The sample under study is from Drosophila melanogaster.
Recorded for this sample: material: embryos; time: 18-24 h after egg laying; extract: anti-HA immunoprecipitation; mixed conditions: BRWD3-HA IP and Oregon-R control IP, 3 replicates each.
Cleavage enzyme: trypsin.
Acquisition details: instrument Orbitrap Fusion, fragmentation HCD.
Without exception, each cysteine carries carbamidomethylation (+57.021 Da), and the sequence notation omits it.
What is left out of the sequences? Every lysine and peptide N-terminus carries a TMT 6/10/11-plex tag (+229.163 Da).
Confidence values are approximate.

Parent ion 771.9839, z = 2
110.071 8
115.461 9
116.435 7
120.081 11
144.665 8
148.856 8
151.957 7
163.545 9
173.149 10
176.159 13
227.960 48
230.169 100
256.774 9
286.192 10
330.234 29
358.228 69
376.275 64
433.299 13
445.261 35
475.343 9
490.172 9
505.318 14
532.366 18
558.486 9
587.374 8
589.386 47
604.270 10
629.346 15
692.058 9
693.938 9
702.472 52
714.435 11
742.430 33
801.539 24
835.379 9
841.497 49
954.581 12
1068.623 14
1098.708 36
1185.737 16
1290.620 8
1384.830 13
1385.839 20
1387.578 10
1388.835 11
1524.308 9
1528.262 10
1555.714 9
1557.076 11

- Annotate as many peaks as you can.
  230.169 cleaved tag | 330.234 a1+ | 358.228 b1+ | 376.275 y1+ | 445.261 b2+ | 475.343 y2+ | 532.366 y3+ | 589.386 y4+ | 629.346 b4+ | 702.472 y5+ | 714.435 a5+ | 742.430 b5+ | 801.539 y6+ | 841.497 b6+ | 954.581 b7+ | 1068.623 b9+ | 1098.708 y9+ | 1185.737 y10+

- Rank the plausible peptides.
  QSPSLVLGGVK - 0.99

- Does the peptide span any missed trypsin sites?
  Zero.